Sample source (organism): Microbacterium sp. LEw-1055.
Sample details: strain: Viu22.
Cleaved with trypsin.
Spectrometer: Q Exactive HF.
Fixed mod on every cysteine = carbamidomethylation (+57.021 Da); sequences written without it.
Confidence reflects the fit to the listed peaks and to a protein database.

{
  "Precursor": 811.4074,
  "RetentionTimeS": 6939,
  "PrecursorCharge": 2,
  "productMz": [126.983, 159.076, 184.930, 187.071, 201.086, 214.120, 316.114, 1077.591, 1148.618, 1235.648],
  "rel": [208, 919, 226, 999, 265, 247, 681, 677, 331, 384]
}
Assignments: 159.076 a2; 187.071 b2; 201.086 internal-AE; 316.114 b3; 1077.591 y9; 1148.618 y10; 1235.648 y11
Top hit: DAEASAGDYIELVLR - 90%
PTMs: none; Chemical formula: C70H112N18O26; Monoisotopic mass: 1620.7995 Da; Mass error: +0.5 ppm; Explained intensity: 86%; Precursor neutral mass: 1620.800 Da